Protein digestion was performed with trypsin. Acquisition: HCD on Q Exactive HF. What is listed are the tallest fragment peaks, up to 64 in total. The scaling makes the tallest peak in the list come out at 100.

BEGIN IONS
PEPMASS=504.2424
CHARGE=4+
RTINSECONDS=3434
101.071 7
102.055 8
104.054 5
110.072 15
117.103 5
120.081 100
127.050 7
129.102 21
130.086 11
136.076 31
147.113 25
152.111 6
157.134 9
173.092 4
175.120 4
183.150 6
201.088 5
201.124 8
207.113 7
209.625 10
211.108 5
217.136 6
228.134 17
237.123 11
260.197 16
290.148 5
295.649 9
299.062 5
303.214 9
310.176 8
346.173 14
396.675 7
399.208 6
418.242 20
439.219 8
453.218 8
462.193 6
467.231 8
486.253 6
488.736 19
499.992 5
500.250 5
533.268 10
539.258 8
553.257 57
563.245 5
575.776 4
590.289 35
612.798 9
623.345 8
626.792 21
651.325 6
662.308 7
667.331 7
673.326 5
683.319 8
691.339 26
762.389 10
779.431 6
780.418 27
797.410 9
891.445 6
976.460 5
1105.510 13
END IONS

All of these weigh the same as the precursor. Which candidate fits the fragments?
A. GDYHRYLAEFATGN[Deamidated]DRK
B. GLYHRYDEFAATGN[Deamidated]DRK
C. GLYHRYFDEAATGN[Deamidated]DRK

Option A.

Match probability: 0.99
Fragment matches: 147.11 is y1 | 303.21 is y2 | 152.11 is y2²⁺ | 418.24 is y3 | 209.63 is y3²⁺ | 533.27 is y4 | 590.29 is y5 | 295.65 is y5²⁺ | 691.34 is y6 | 346.17 is y6²⁺ | 396.68 is b6²⁺ | 453.22 is b7²⁺ | 976.46 is b8 | 488.74 is b8²⁺ | 1105.51 is b9 | 553.26 is b9²⁺ | 626.79 is b10²⁺ | 662.31 is b11²⁺ | 129.10 is y1-H2O | 130.09 is y1-NH3 | 673.33 is y6-H2O | 173.09 is AT internal | 201.09 is AE internal | 102.06 is imm(E) | 110.07 is imm(H) | 120.08 is imm(F) | 136.08 is imm(Y)